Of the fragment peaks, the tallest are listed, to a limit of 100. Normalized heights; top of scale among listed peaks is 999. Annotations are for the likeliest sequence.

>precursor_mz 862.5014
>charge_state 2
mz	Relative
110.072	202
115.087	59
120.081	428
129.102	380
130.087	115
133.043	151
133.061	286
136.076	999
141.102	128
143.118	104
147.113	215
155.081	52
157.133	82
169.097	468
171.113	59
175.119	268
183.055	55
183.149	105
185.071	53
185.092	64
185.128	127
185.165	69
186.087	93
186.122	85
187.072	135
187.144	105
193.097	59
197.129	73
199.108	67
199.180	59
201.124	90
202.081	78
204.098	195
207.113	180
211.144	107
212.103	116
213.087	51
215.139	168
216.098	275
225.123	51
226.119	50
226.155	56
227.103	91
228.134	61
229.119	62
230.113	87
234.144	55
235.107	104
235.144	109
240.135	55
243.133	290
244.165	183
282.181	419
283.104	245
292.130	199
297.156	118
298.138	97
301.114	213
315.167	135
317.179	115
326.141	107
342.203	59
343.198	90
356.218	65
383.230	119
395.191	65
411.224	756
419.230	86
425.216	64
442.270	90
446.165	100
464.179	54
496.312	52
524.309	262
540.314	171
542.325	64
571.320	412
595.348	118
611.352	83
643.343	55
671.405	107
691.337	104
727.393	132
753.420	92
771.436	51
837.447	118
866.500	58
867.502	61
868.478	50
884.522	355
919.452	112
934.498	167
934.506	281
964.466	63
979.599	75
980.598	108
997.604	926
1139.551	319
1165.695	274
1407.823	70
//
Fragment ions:
ion	m/z
y1 +N	133.061
y2 +A	204.098
y3 +L	317.179
y7	727.393
b5	542.325
b7 +QT	771.436
b8 +I	884.522
b9 +I	997.604
b11 +PA	1165.695
b13 +LE	1407.823
y2-H2O	186.087
y2-NH3	187.072
b7-H2O	753.420
b8-NH3	867.502
b9-H2O	979.599
Best hit: KISNVQTIIPALELAN
Confidence: 99%
Lower-ranked matches: none in contention
Calculated mass: 1722.9880 Da; Precursor mass error: +0.2 ppm; Backbone bonds with an ion: 8 of 15

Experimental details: Organisms in this study: Spodoptera frugiperda and Trichoplusia ni. Sample details: strain: Sf21; material: cells; extract: tryptic peptides, high pH reversed-phase prefractionated; method: MaxQuant Andromeda peak list, HCD FTMS. Proteins were proteolysed with trypsin. Note that fragments of known charge are reported as if singly charged.